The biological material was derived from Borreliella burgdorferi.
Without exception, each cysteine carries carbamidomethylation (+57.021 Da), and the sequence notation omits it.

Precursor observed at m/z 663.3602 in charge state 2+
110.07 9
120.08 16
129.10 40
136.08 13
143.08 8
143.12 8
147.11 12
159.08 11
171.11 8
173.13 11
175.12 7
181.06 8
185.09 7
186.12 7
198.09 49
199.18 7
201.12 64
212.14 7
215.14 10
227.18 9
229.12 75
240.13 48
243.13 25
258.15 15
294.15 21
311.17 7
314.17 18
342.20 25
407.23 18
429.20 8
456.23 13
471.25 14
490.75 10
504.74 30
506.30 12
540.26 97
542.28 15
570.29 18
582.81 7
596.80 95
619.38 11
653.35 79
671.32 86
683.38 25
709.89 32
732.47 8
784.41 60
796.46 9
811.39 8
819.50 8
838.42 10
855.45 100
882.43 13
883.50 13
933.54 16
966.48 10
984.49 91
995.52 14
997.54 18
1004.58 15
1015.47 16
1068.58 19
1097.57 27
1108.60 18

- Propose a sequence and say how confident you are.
  GTVANSILYLM[Oxidation]K (0.99)

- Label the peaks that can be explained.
  y(1)-H2O 129.10
Y immonium 136.08
y(1) 147.11
b(2) 159.08
b(3)-H2O 240.13
b(3) 258.15
y(2) 294.15
b(4)-H2O 311.17
y(3) 407.23
y(4)-CH4SO 506.30
y(5)-CH4SO 619.38
y(5) 683.38
y(6)-CH4SO 732.47
y(6) 796.46
y(7)-CH4SO 819.50
y(7) 883.50
y(8)-CH4SO 933.54
y(8) 997.54
y(9)-CH4SO 1004.58
y(9) 1068.58

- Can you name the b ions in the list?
  b2 and b3.

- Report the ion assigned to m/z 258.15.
  m/z 258.15 is due to b(3), that is, the first 3 residues (GTV), charge 1+.

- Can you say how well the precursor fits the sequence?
  The calculated m/z comes out at 663.3603, for an error of -0.2 ppm.

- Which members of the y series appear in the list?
  y1, y2, y3, y5, y6, y7, y8 and y9.